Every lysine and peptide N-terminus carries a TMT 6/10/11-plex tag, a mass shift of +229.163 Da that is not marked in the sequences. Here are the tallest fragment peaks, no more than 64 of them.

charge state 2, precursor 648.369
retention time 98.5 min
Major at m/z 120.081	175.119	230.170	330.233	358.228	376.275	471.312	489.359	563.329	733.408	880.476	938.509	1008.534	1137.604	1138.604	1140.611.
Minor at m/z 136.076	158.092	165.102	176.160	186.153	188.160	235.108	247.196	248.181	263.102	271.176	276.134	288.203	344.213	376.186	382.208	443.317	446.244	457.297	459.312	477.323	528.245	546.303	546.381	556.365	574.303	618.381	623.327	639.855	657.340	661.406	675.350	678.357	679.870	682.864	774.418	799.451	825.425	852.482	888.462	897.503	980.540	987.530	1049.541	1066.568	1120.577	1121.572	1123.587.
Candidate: QLFDFQLR
Reliability: confident, 99%
Calculated monoisotopic mass: 1294.7237 Da
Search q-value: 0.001
Observed mass: 1294.723 Da
Marked peaks:
| m/z | ion |
|---|---|
| 175.119 | y(1) |
| 288.203 | y(2) |
| 563.329 | y(4) |
| 678.357 | y(5) |
| 825.425 | y(6) |
| 938.509 | y(7) |
| 358.228 | b(1) |
| 471.312 | b(2) |
| 618.381 | b(3) |
| 733.408 | b(4) |
| 880.476 | b(5) |
| 1008.534 | b(6) |
| 158.092 | y(1)-NH3 |
| 271.176 | y(2)-NH3 |
| 546.303 | y(4)-NH3 |
| 330.233 | a(1) |
| 443.317 | a(2) |
| 852.482 | a(5) |
| 980.540 | a(6) |
| 639.855 | p-NH3++ |
| 235.108 | int FD-CO |
| 263.102 | int FD |
| 276.134 | int FQ |
| 376.186 | int LFD |
| 120.081 | immonium F |
| 230.170 | cleaved tag |

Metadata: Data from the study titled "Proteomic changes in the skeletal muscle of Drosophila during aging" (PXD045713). The specimen is from Drosophila melanogaster. The sample: run type: fraction series; strain: w1118; material: thorax (skeletal muscle), male; mixed conditions: age 1 week and 8 weeks; fraction: 8. The proteins were cleaved with trypsin. The peptide ions were fragmented by HCD; the mass spectrometer was Orbitrap Fusion.